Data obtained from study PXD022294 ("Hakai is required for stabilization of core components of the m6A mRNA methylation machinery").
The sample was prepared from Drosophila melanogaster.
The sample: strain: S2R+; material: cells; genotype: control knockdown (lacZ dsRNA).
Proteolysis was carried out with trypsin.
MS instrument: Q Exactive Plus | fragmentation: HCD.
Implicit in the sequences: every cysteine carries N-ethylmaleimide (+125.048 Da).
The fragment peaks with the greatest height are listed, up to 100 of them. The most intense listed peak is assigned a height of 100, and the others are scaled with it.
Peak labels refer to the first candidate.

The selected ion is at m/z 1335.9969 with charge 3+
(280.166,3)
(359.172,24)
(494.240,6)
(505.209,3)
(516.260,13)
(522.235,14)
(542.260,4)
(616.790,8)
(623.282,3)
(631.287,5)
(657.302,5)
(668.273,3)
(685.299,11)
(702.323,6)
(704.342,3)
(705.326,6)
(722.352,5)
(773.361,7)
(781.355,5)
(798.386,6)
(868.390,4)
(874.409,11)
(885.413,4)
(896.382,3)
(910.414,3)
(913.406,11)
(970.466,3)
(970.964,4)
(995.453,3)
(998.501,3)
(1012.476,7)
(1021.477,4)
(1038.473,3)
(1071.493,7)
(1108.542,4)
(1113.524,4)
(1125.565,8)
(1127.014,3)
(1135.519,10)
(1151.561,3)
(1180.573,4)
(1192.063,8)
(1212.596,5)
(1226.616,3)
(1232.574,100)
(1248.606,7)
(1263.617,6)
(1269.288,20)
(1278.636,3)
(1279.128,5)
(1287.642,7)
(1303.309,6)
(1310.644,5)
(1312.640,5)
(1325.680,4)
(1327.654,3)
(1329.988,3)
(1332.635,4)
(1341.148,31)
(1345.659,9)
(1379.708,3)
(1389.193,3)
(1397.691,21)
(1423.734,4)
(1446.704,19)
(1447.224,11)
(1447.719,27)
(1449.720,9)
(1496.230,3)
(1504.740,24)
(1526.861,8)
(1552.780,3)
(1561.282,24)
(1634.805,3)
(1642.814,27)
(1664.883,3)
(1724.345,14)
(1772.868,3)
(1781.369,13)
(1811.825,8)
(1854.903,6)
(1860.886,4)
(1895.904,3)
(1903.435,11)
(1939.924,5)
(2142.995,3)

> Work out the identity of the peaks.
[(516.260, "y3+ +CLR"), (631.287, "y4+ +D"), (702.323, "y5+ +A"), (773.361, "y6+ +A"), (874.409, "y7+ +T"), (1021.477, "y8+ +F"), (1135.519, "y9+ +N"), (1232.574, "y10+ +P"), (616.790, "y10++"), (1345.659, "y11+ +L"), (1446.704, "y12+ +T"), (1811.825, "y15+ +SYD"), (1939.924, "y16+ +K"), (970.466, "y16++"), (1071.493, "y18++ +SD"), (1192.063, "y20++ +LQ"), (1248.606, "y21++ +L"), (1312.640, "y22++ +Q"), (1341.148, "y23++ +G"), (1397.691, "y24++ +L"), (1447.224, "y25++ +V"), (1504.740, "y26++ +D"), (1561.282, "y27++ +L"), (1642.814, "y28++ +Y"), (1724.345, "y29++ +Y"), (1781.369, "y30++ +N"), (1854.903, "y31++ +F"), (1903.435, "y32++ +P"), (1269.288, "y32+++"), (722.352, "b6+"), (885.413, "b7+ +Y"), (998.501, "b8+ +L"), (1113.524, "b9+ +D"), (1212.596, "b10+ +V"), (1325.680, "b11+ +L"), (685.299, "y5-NH3+"), (1327.654, "y11-H2O+"), (1127.014, "y19-NH3++"), (1332.635, "y23-NH3++"), (1496.230, "y26-NH3++"), (1552.780, "y27-NH3++"), (280.166, "b3-H2O+"), (542.260, "b5-NH3+"), (704.342, "b6-H2O+"), (705.326, "b6-NH3+"), (868.390, "b7-NH3+"), (1329.988, "precursor-H2O+++"), (359.172, "internal PFN"), (522.235, "internal PFNY"), (798.386, "internal PFNYYL"), (970.964, "y16++ isotope"), (1447.719, "y25++ isotope")]

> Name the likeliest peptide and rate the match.
VTPFNYYLDVLGQLLQSDKSYDTLPNFTAADCLR - almost certain, 99%